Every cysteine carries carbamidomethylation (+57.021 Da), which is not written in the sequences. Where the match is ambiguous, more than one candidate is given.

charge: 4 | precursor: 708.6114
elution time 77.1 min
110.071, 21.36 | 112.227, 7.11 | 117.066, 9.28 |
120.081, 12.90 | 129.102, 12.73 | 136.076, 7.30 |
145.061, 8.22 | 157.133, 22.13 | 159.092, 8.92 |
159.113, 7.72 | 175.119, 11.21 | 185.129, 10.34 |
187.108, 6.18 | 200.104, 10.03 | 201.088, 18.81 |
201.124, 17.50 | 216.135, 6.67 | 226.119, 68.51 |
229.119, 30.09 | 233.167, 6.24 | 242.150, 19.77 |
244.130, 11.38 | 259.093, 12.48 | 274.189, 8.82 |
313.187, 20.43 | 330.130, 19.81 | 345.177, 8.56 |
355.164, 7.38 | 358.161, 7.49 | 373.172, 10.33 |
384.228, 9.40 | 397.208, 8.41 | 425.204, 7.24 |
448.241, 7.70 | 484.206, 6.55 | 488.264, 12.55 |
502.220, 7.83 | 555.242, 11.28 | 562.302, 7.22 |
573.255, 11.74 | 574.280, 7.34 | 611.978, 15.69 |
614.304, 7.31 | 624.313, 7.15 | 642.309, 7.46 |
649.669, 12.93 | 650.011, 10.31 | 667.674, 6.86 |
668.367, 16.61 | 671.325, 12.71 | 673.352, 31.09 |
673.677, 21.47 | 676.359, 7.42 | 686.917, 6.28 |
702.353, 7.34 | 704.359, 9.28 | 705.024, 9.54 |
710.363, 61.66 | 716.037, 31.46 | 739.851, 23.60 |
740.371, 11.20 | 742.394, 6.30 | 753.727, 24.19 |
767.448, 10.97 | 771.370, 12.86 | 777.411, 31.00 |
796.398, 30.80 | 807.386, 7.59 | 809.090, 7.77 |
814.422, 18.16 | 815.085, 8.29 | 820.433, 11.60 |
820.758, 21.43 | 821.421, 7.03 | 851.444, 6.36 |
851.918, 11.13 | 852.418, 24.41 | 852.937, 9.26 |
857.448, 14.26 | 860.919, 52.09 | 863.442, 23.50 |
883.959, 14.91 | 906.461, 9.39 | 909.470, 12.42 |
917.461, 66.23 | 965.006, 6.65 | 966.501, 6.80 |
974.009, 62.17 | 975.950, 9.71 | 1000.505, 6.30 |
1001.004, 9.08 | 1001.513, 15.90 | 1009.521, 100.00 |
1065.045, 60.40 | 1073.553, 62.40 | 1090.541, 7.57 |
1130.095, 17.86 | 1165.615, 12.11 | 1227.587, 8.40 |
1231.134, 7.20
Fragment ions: 110.071 (H immonium), 117.066 (a2), 145.061 (b2), 157.133 (int(AI-CO)), 159.113 (int(SV-CO)), 175.119 (y1), 185.129 (int(AI)), 187.108 (int(SV)), 200.104 (int(QA)), 201.088 (int(EA)), 201.124 (int(VE-CO)), 216.135 (a3), 226.119 (b3-H2O), 229.119 (int(VE)), 242.150 (int(IQ)), 244.130 (b3), 259.093 (int(EE)), 313.187 (int(AIQ)), 330.130 (int(EEA)), 345.177 (a4), 355.164 (b4-H2O), 358.161 (int(VEE)), 373.172 (b4), 384.228 (int(AIQA)), 484.206 (b5-H2O), 488.264 (y8++), 502.220 (b5), 555.242 (b6-H2O), 573.255 (b6), 574.280 (y14+++), 611.978 (y15+++), 614.304 (y10++), 649.669 (y16+++), 671.325 (y11++), 673.352 (y17+++), 676.359 (y5), 704.359 (precursor-NH3++++), 716.037 (y18+++), 739.851 (y12++), 753.727 (y19+++), 777.411 (y20+++), 796.398 (y13++), 820.433 (y21+++), 851.918 (y14-H2O++), 860.919 (y14++), 863.442 (y22+++), 917.461 (y15++), 965.006 (y16-H2O++), 974.009 (y16++), 1000.505 (y17-H2O++), 1001.004 (y17-NH3++), 1001.513 (y17-NH3++ isotope), 1009.521 (y17++), 1065.045 (y18-NH3++), 1073.553 (y18++), 1090.541 (y9), 1130.095 (y19++), 1165.615 (y20++), 1227.587 (y10)
Candidate sequences:
* GSVEEAIQALIELHNHDLGENHHLR, very strong, 99%
Calculated mass: 2830.4111 Da
Precursor mass error: +1.9 ppm
Cleavages seen: 18 of 24
Protein match: Polypyrimidine tract-binding protein 3 (Ptbp3, Q8BHD7)
Precursor neutral mass: 2830.416 Da
Residues the ladder does not order: G1-S2, L18-E20, N21-L24

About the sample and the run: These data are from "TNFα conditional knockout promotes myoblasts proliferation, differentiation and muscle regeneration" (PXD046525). The sample comes from Mus musculus. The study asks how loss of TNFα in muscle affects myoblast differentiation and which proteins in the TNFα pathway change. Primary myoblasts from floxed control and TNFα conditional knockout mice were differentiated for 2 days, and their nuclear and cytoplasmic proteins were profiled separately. Peptides were produced with trypsin as the protease. The instrument was Orbitrap Exploris 480, and the fragmentation method was HCD.